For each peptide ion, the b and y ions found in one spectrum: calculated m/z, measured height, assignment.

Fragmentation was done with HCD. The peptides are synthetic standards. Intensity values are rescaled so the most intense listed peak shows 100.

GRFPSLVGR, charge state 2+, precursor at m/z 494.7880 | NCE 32
175.119 (60) y1
214.130 (32) b2
232.140 (10) y2
314.692 (22) y6(2+)
329.687 (5) b6(2+)
331.209 (8) y3
361.198 (11) b3
388.227 (15) y7(2+)
444.293 (6) y4
466.277 (7) y8(2+)
531.325 (15) y5
545.283 (12) b5
628.378 (100) y6
658.367 (34) b6
757.436 (30) b7
775.446 (87) y7
814.457 (18) b8

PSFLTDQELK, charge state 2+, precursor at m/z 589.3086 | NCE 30
147.113 (47) y1
185.092 (79) b2
260.197 (21) y2
332.160 (41) b3
445.245 (9) b4
517.298 (17) y4
632.325 (23) y5
733.373 (85) y6
846.457 (64) y7
918.420 (12) b8
993.525 (87) y8
1080.557 (100) y9

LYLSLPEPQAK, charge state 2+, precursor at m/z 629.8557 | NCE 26
147.113 (11) y1
277.155 (49) b2
390.239 (9) b3
391.724 (2) y7(2+)
443.261 (18) y4
477.271 (14) b4
491.782 (3) y9(2+)
590.355 (3) b5
669.357 (100) y6
782.441 (14) y7
869.473 (30) y8
982.557 (23) y9

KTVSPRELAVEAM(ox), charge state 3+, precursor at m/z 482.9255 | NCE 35
166.053 (100) y1
230.150 (4) b2
237.090 (33) y2
329.218 (2) b3
335.206 (1) b6(2+)
366.133 (1) y3
399.727 (1) b7(2+)
416.250 (1) b4
465.201 (1) y4
491.788 (27) b9(2+)
513.303 (1) b5
541.322 (22) b10(2+)
605.843 (22) b11(2+)
641.362 (6) b12(2+)
798.447 (1) b7
911.531 (1) b8
982.568 (12) b9
1081.636 (4) b10
1210.679 (2) b11